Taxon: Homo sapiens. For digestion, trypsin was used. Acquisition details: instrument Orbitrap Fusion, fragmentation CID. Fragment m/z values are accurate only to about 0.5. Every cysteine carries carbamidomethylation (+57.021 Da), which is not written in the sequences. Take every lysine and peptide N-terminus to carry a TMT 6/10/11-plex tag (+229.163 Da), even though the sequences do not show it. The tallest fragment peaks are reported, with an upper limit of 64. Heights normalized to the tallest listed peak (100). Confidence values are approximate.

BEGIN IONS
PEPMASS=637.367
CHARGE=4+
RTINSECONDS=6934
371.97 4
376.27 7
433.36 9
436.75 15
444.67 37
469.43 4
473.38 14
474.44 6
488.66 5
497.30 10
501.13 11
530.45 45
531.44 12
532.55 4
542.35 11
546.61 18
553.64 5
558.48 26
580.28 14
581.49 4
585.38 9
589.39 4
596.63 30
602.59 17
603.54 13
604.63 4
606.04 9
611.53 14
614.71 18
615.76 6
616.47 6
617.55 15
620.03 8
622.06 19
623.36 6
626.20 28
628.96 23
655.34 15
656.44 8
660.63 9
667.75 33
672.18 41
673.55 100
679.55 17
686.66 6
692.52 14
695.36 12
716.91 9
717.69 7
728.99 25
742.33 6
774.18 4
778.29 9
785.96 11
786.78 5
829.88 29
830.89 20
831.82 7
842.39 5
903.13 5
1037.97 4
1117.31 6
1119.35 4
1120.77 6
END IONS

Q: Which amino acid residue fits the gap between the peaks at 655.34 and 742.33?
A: The distance between the peaks is 86.99, which fits the residue mass of serine (S), 87.03.

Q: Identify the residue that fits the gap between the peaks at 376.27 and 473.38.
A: Difference 97.11, in line with proline (P) (residue mass 97.05).

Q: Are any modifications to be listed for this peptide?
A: Yes. Modification entry: oxidation on M6.

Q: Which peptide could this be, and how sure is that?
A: SPQISM[+15.9949]SDIDLNLKGPK - 99%

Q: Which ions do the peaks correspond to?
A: 376.27 (y1), 473.38 (y2), 530.45 (y3), 444.67 (y4++), 501.13 (y5++), 614.71 (y7++), 672.18 (y8++), 785.96 (y10++), 829.88 (y11++), 903.13 (y12++), 542.35 (b3), 655.34 (b4), 742.33 (b5), 546.61 (b8++), 660.63 (b10++), 716.91 (b11++), 774.18 (b12++), 602.59 (y12+++ or b9++), 474.44 (y2 13C), 531.44 (y3 13C), 656.44 (b4 13C)

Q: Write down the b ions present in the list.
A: b3, b4, b5, b8, b10, b11 and b12.

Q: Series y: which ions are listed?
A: y1, y2, y3, y4, y5, y7, y8, y10, y11 and y12.